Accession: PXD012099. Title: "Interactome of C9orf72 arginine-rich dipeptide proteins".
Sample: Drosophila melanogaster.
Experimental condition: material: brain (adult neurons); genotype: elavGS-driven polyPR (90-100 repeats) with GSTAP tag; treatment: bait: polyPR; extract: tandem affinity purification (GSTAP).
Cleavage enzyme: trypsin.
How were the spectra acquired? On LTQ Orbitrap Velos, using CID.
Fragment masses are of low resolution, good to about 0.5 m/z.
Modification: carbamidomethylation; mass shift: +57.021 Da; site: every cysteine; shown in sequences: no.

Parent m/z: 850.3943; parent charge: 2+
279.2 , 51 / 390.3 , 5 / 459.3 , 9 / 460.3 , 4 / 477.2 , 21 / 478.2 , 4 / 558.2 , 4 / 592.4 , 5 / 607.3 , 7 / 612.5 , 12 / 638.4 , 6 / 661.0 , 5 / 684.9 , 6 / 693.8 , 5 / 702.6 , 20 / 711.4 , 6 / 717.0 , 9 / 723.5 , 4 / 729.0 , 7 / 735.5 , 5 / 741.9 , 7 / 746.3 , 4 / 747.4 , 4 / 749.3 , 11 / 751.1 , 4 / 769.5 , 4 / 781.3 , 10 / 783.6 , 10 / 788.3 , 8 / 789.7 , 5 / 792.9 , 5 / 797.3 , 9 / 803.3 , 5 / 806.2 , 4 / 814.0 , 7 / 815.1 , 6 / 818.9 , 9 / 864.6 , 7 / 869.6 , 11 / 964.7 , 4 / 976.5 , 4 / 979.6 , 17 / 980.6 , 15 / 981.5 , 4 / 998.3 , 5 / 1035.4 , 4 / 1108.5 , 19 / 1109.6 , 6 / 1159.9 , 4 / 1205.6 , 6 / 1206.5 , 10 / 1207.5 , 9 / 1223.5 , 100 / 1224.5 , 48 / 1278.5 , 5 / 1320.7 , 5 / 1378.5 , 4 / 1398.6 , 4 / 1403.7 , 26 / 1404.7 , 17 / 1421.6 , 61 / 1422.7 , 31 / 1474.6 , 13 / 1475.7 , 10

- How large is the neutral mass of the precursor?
  1698.774 Da, found by subtracting 1.00728 from the m/z and multiplying the difference by 2.

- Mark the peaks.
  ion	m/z
y2 +PY	279.2
y4 +PT	477.2
y5 +D	592.4
y11	1278.5
y13 +PV	1474.6
b6	607.3
b7 +Q	735.5
b8 +E	864.6
b9 +D	979.6
b10 +E	1108.5
b11 +D	1223.5
b11^2+	612.5
b12 +P	1320.7
b13 +T	1421.6
b11-H2O	1205.6
b11-NH3	1206.5
b13-H2O	1403.7
y4 13C	478.2
b10 13C	1109.6
b11 13C	1224.5
b13-H2O 13C	1404.7
b13 13C	1422.7
y13 13C	1475.7

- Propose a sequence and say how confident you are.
  PKPVANQEDEDPTPY (prob. 98%)

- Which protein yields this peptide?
  Myosin heavy chain, muscle (Mhc, P05661), residues 2 to 16; the same sequence is also encoded elsewhere (other genes: 2).

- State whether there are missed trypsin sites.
  No missed sites.

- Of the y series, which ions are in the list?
  y2, y4, y5, y11 and y13.

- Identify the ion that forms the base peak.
  The signal at m/z 1223.5 corresponds to b11, namely the first 11 residues (PKPVANQEDED), charge 1+.